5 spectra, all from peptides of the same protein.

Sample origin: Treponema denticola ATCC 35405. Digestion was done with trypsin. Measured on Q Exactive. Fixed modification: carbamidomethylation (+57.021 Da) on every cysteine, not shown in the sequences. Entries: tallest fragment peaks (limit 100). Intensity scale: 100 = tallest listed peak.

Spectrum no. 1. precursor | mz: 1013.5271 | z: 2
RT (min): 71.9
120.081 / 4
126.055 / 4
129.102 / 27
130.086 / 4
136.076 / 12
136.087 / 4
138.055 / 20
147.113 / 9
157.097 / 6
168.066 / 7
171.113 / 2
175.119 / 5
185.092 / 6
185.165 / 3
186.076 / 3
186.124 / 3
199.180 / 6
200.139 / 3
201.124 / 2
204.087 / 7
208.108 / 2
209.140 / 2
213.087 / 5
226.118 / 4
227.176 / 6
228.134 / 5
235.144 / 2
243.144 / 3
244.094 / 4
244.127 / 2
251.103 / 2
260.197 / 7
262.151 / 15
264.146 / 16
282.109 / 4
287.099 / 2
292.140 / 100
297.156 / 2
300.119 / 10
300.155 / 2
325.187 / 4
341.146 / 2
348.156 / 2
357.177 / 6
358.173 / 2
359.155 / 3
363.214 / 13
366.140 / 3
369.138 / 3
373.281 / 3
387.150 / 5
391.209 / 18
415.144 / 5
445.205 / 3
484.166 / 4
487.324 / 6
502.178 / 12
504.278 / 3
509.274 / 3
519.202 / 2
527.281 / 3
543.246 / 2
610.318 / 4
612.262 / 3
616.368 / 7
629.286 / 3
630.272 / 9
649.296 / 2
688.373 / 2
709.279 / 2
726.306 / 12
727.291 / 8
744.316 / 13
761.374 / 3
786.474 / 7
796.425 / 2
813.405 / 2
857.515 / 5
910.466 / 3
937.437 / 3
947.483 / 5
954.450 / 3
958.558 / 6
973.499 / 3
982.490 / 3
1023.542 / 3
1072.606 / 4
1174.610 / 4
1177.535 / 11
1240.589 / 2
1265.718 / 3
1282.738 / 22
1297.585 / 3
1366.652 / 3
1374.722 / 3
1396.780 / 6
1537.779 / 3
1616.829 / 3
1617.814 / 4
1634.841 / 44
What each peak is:
  147.113 y1
  260.197 y2
  373.281 y3
  487.324 y4
  616.368 y5
  786.474 y7
  857.515 y8
  958.558 y9
  1072.606 y10
  1282.738 y12
  1396.780 y13
  185.092 b2
  300.119 b3
  387.150 b4
  502.178 b5
  630.272 b6
  744.316 b7
  954.450 b9
  1240.589 b12
  129.102 y1-H2O
  130.086 y1-NH3
  1265.718 y12-NH3
  282.109 b3-H2O
  369.138 b4-H2O
  484.166 b5-H2O
  612.262 b6-H2O
  726.306 b7-H2O
  727.291 b7-NH3
  157.097 a2
  359.155 a4
  300.155 internal GIE
  325.187 internal NPL
  357.177 internal IEN
  358.173 internal DKN
  415.144 internal PDSD
  445.205 internal SDKN
Sequences that fit:
1. SPDSDKNPLNTAGIENLIK 0.99

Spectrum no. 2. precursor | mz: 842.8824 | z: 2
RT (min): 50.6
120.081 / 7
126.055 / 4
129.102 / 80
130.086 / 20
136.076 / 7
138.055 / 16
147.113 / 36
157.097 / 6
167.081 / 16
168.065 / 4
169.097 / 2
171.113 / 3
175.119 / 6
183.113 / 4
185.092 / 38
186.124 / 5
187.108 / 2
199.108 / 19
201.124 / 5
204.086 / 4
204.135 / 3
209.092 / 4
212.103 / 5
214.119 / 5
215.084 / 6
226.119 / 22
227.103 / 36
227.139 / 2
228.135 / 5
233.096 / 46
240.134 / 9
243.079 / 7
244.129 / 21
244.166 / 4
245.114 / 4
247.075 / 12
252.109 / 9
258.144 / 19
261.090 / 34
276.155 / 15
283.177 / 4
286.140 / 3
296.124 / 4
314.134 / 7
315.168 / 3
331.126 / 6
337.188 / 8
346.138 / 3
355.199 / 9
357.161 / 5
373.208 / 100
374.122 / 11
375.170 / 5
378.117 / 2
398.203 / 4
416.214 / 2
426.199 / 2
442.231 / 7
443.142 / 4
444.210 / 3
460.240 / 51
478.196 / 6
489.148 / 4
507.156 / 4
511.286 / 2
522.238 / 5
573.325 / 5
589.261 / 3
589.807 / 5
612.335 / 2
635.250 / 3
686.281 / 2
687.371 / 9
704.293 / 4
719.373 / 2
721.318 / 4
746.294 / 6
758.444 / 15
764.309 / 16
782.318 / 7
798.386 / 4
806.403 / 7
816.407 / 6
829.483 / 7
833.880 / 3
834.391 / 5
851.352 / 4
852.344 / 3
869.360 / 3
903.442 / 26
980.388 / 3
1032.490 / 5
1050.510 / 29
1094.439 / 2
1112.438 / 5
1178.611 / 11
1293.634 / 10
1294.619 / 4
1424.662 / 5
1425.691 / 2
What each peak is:
  147.113 y1
  276.155 y2
  373.208 y3
  460.240 y4
  573.325 y5
  687.371 y6
  816.407 y7
  903.442 y8
  1050.510 y9
  1178.611 y10
  589.807 y10++
  1293.634 y11
  1424.662 y12
  261.090 b2
  507.156 b4
  635.250 b5
  782.318 b6
  869.360 b7
  1112.438 b9
  129.102 y1-H2O
  130.086 y1-NH3
  258.144 y2-H2O
  355.199 y3-H2O
  442.231 y4-H2O
  243.079 b2-H2O
  374.122 b3-H2O
  489.148 b4-H2O
  764.309 b6-H2O
  980.388 b8-H2O
  233.096 a2
  833.880 p-H2O++
  157.097 internal SP-CO
  167.081 internal SP-H2O
  183.113 internal IS-H2O
  185.092 internal SP
  199.108 internal PE-CO
  201.124 internal IS
  209.092 internal PE-H2O
  227.103 internal PE
  228.135 internal NI
  244.129 internal DK
  247.075 internal MD
  296.124 internal SPE-H2O
  314.134 internal SPE
  315.168 internal NIS
  331.126 internal SEN
  375.170 internal MDK
  378.117 internal MMD
  444.210 internal SENI
  478.196 internal FSEN
  522.238 internal MDKF
  120.081 imm(F)
Sequences that fit:
1. EMMDKFSENISPEK 0.99

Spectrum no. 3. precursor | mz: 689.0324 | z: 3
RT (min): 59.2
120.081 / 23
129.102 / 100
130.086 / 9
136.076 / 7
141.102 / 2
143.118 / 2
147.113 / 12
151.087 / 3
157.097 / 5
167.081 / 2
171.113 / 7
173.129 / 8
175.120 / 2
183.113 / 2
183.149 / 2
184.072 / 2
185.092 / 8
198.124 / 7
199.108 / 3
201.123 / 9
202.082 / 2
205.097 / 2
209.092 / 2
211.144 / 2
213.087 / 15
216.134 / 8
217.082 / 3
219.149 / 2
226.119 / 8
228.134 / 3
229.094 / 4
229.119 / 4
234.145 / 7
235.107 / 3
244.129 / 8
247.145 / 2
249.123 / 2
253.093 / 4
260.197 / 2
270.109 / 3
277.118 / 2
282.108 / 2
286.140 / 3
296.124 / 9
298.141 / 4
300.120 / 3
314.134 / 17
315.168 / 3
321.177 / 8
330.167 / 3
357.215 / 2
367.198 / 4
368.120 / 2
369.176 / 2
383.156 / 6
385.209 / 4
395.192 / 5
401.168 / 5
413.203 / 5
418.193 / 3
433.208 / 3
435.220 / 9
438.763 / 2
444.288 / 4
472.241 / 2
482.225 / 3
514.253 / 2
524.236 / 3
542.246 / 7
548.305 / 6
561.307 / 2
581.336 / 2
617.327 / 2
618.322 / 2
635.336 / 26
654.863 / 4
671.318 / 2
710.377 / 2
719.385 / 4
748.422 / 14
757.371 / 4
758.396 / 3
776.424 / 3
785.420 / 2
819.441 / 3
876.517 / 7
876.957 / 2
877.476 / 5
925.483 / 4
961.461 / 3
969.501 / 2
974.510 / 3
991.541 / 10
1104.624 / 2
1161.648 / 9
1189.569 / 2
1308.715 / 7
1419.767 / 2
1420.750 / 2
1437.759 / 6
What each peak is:
  147.113 y1
  234.145 y2
  321.177 y3
  435.220 y4
  548.305 y5
  635.336 y6
  748.422 y7
  876.517 y8
  438.763 y8++
  991.541 y9
  1104.624 y10
  1161.648 y11
  1308.715 y12
  654.863 y12++
  1437.759 y13
  719.385 y13++
  819.441 y15++
  876.957 y16++
  925.483 y17++
  216.134 b2
  157.097 b3++
  757.371 b7
  961.461 b9
  1189.569 b11
  129.102 y1-H2O
  130.086 y1-NH3
  418.193 y4-NH3
  617.327 y6-H2O
  974.510 y9-NH3
  710.377 y13-H2O++
  198.124 b2-H2O
  199.108 b2-NH3
  282.108 internal SPD-H2O
  286.140 internal GID
  296.124 internal PDT-H2O
  300.120 internal SPD
  314.134 internal PDT
  315.168 internal SLN
  330.167 internal TVE
  357.215 internal IDK
  401.168 internal SPDT
  413.203 internal PDTV
  433.208 internal VEFG
  542.246 internal PDTVE
  120.081 imm(F)
Sequences that fit:
1. KSPDTVEFGIDKISLNSSK 0.99

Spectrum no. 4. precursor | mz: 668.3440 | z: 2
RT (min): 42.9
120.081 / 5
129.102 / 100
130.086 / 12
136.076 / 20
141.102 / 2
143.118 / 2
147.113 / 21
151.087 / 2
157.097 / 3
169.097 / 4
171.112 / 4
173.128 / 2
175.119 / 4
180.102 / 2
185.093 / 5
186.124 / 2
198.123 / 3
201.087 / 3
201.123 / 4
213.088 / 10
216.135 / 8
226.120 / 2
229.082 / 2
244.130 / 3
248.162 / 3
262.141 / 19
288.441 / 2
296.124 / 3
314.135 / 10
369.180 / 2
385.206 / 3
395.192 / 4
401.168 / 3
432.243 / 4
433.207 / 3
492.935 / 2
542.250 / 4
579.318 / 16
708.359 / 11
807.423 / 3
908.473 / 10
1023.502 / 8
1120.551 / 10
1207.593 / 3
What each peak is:
  147.113 y1
  262.141 y2
  432.243 y4
  579.318 y5
  708.359 y6
  807.423 y7
  908.473 y8
  1023.502 y9
  1120.551 y10
  1207.593 y11
  216.135 b2
  129.102 y1-H2O
  130.086 y1-NH3
  244.130 y2-H2O
  198.123 b2-H2O
  296.124 internal PDT-H2O
  314.135 internal PDT
  401.168 internal SPDT
  433.207 internal VEFG
  542.250 internal PDTVE
  120.081 imm(F)
Sequences that fit:
1. KSPDTVEFGIDK 0.99

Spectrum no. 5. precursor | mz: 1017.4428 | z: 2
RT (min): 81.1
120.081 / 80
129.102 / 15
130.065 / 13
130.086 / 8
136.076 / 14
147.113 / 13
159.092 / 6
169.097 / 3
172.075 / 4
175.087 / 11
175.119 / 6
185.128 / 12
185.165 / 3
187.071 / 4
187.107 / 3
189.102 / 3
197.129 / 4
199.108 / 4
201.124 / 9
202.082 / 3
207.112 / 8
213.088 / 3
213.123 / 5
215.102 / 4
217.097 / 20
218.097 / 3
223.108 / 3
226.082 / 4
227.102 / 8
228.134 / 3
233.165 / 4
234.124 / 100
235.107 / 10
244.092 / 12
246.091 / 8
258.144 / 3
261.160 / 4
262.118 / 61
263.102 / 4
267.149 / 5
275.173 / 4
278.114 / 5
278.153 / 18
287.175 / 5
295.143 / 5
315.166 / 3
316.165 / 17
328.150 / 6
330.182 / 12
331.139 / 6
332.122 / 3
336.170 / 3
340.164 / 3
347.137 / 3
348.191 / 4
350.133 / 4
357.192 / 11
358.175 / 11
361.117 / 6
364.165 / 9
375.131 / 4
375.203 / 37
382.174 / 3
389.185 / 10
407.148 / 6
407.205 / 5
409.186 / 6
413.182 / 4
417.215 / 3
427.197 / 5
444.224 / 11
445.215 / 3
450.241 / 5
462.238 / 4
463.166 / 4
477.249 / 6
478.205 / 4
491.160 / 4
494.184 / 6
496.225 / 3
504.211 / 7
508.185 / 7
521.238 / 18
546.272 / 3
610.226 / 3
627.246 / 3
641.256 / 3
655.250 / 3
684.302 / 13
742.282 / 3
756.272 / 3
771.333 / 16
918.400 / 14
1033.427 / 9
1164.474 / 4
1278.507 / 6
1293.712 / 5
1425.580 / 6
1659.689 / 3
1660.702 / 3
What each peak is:
  147.113 y1
  278.153 y2
  521.238 y4
  684.302 y5
  771.333 y6
  918.400 y7
  1033.427 y8
  1164.474 y9
  1278.507 y10
  1425.580 y11
  1659.689 y13
  262.118 b2
  375.203 b3
  462.238 b4
  129.102 y1-H2O
  130.086 y1-NH3
  389.185 y3-H2O
  504.211 y4-NH3
  357.192 b3-H2O
  358.175 b3-NH3
  444.224 b4-H2O
  234.124 a2
  201.124 internal LS
  207.112 internal SF-CO
  217.097 internal SF-H2O
  218.097 internal NM-CO
  226.082 internal NE-H2O
  233.165 internal FL-CO
  235.107 internal SF
  244.092 internal NE
  246.091 internal NM
  261.160 internal FL
  263.102 internal DF
  267.149 internal FF-CO
  278.114 internal YN
  295.143 internal FF
  330.182 internal FLS-H2O
  332.122 internal DFS-H2O
  348.191 internal FLS
  350.133 internal DFS
  361.117 internal NMD
  364.165 internal SFF-H2O
  375.131 internal NEM
  382.174 internal SFF
  409.186 internal FFN
  494.184 internal SYNE
  508.185 internal FNMD
  120.081 imm(F)
  136.076 imm(Y)
  1660.702 y13 iso1
Sequences that fit:
1. NFLSFFNMDFSYNEMK 0.99

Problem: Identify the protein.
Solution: Lipoprotein (TDE_2188, Q73KM9).

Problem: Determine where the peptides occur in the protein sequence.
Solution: SPDSDKNPLNTAGIENLIK (80-98), NFLSFFNMDFSYNEMK (174-189), EMMDKFSENISPEK (264-277), KSPDTVEFGIDK (435-446), KSPDTVEFGIDKISLNSSK (435-453).

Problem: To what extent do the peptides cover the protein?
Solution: The peptides cover 68 of the 515 residues, i.e. 13%.